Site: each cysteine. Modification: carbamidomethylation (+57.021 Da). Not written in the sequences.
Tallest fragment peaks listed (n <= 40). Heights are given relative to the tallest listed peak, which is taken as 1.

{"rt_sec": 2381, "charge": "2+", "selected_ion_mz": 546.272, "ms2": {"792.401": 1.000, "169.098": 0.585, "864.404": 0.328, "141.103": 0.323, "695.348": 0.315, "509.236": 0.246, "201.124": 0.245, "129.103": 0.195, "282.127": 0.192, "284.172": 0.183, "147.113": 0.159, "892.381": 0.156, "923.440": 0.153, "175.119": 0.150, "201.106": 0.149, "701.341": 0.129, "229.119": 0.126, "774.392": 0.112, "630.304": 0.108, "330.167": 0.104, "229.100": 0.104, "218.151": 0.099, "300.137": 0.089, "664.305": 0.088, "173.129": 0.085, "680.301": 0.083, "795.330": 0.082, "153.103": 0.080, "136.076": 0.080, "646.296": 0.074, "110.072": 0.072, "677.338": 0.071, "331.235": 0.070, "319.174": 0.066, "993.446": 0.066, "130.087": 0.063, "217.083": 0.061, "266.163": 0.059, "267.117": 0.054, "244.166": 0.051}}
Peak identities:
y1 147.11
y2 284.17
y6 695.35
y7 792.40
y8 923.44
b2 169.10
b3 300.14
y1-H2O 129.10
y1-NH3 130.09
y2-H2O 266.16
y6-H2O 677.34
y7-H2O 774.39
b3-H2O 282.13
a2 141.10
int PM-CO 201.11
int PM 229.10
int PPAQD 509.24
int PPAQDH 646.30
H immonium 110.07
Top candidate: APMPPAQDHK, confident
Theoretical neutral mass: 1090.5230 Da; Intensity explained: 64%; Bonds covered: 5 of 9; Protein's organism: Homo sapiens; Measured neutral mass: 1090.529 Da; Residues the ladder does not order: A1-P2, P5-D8

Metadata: The sample is from Homo sapiens. Experimental condition: strain: HEK293T; material: cells; method: Q Exactive, data-dependent MS/MS. How were the ions fragmented? By HCD.